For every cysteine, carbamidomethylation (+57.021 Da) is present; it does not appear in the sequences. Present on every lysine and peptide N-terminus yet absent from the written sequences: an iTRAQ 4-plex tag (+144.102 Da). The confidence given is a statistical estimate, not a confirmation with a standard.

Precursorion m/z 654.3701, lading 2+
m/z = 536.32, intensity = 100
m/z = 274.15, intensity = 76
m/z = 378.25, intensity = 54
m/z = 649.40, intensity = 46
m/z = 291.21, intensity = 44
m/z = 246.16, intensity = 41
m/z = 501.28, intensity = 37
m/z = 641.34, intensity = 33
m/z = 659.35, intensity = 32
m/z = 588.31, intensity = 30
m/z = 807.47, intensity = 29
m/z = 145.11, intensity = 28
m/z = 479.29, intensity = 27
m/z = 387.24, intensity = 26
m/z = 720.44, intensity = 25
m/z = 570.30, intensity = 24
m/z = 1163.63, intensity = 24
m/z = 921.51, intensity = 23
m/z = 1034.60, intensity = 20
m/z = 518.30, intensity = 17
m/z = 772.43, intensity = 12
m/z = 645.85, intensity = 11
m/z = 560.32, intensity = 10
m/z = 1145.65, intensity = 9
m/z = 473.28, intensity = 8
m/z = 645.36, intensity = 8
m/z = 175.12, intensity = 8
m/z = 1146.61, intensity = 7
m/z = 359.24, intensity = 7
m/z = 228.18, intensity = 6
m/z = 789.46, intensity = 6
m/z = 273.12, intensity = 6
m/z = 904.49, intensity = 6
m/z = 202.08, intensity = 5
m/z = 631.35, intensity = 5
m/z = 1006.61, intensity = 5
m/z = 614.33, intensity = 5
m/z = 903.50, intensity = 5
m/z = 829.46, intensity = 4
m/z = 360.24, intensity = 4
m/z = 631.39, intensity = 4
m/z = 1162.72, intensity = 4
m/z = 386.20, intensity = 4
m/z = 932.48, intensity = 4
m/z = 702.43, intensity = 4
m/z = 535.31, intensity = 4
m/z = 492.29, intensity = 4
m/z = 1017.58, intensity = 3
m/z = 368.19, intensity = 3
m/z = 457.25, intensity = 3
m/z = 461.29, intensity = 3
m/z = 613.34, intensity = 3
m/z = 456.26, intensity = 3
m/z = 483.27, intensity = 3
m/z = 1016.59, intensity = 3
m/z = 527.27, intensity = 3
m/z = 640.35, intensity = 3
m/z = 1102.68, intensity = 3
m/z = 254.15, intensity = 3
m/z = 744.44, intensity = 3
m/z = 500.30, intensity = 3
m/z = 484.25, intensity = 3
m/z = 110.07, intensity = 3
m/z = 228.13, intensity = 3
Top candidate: ELNSAIGTSK (prob. 0.99)
Intensity explained: 86%
Backbone bonds with an ion: 9 of 9
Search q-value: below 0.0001
Precursor neutral mass: 1306.726 Da
Order not fixed by the main ion series: none
Peak assignments: tag ion = 145.11; internal NS = 202.08; internal LN = 228.13; a1 = 246.16; internal NSA = 273.12; b1 = 274.15; y1 = 291.21; a2 = 359.24; y2-H2O = 360.24; y2 = 378.25; internal LNSA = 386.20; b2 = 387.24; y3-H2O = 461.29; a3 = 473.28; y3 = 479.29; b3-H2O = 483.27; b3-NH3 = 484.25; b3 = 501.28; y4-H2O = 518.30; y4 = 536.32; a4 = 560.32; b4-H2O = 570.30; b4 = 588.31; a5 = 631.35; y5-H2O = 631.39; b5-H2O = 641.34; y5 = 649.40; b5 = 659.35; y6-H2O = 702.43; y6 = 720.44; a6 = 744.44; b6 = 772.43; y7-H2O = 789.46; y7 = 807.47; b7 = 829.46; y8-H2O = 903.50; y8-NH3 = 904.49; y8 = 921.51; y9-H2O = 1016.59; y9-NH3 = 1017.58; y9 = 1034.60

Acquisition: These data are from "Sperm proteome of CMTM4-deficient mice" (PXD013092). Organism(s): Mus musculus. Sample details: material: sperm; itraq mix: Cmtm4 knockout and wild type. Digestion of the proteins employed trypsin. Recorded on Q Exactive.